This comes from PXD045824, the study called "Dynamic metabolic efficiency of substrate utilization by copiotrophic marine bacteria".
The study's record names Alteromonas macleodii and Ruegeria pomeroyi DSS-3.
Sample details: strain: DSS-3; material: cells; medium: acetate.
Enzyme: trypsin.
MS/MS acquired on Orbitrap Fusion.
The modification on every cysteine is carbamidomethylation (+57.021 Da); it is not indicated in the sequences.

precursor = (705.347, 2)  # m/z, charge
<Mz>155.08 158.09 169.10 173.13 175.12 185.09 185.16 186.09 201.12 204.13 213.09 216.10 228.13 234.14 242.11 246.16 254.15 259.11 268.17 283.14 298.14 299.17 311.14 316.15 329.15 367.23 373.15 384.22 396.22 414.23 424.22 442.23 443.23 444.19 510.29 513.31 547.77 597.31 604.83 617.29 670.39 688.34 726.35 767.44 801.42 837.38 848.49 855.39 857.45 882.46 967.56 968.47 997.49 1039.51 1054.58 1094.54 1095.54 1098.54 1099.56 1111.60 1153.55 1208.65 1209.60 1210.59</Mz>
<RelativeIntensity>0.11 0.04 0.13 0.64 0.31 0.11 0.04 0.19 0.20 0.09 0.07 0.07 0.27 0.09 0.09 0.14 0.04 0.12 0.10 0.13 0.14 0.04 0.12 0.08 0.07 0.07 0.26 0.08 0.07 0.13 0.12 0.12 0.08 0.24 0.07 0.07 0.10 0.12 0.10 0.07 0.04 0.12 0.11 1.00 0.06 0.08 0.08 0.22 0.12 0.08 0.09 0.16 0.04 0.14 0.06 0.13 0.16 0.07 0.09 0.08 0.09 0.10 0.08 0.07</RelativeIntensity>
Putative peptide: SIDPDDGSLYLSK
Estimated probability: 90%
Alternative assignments: nothing close
Modified residues: none | Chemical formula: C61H96N14O24 | Intensity explained: 33% | Protein: DNA-binding protein, putative (SPO2836, Q5LPL2) | Position in protein: 146-158 | Observed mass: 1408.679 Da | Order not shown by the fragments: S1-I2, G7-L9, Y10-L11, S12-K13
Peak annotations: y7 = 767.44; a2 = 173.13; b2 = 201.12; y10 isotope = 1095.54; b3-H2O = 298.14; y10 = 1094.54; y10++ = 547.77; y2 = 234.14; y8 = 882.46; y7++ = 384.22; b3 = 316.15; y4 = 510.29; y9 = 997.49